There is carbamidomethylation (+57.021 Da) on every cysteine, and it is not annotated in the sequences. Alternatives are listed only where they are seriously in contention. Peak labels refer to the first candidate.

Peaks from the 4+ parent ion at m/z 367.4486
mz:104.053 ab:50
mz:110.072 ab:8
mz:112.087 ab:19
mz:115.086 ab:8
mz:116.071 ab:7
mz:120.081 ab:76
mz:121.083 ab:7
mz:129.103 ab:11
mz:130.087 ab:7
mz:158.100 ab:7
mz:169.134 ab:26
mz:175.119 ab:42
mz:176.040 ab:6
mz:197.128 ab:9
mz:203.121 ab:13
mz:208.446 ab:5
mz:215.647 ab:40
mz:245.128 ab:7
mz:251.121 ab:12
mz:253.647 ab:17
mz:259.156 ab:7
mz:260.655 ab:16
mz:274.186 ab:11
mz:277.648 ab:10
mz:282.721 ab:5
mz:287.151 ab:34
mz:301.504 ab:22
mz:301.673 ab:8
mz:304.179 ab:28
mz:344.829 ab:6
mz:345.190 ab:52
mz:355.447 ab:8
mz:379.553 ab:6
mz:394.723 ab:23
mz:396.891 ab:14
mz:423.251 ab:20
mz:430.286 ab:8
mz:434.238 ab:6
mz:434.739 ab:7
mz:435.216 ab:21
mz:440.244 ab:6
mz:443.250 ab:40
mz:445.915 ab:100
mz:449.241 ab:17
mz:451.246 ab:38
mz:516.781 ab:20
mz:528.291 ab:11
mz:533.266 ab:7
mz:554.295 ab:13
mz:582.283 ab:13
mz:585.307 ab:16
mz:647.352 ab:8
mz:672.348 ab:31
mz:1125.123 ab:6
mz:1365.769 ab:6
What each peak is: {"104.053": "immonium M", "112.087": "immonium R-NH3", "120.081": "immonium F", "121.083": "immonium F isotope", "169.134": "int(PV-CO)", "175.119": "y1", "197.128": "int(PV)", "215.647": "y3^2+", "245.128": "int(FP)", "251.121": "a2", "274.186": "y2", "301.673": "y5^2+", "304.179": "int(FR)", "345.190": "y6^2+", "394.723": "y7^2+", "396.891": "y10^3+", "430.286": "y3", "434.238": "y8-H2O^2+", "434.739": "y8-NH3^2+", "435.216": "b3", "443.250": "y8^2+", "445.915": "y11^3+", "451.246": "int(FRF)", "516.781": "y9^2+", "528.291": "y4-NH3", "554.295": "a4", "582.283": "b4", "585.307": "y5-NH3", "672.348": "y6-NH3"}
Candidate: MFRFPVSGDRVR, confident
Calculated monoisotopic mass: 1465.7612 Da; Intensity explained: 73%; Backbone bonds with an ion: 10 of 11; Species: Streptomyces peucetius; Neutral mass: 1465.765 Da

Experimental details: Origin (species): Streptomyces peucetius subsp. caesius. Peptides were generated by digestion with trypsin. MS instrument: Q Exactive HF | fragmentation: HCD.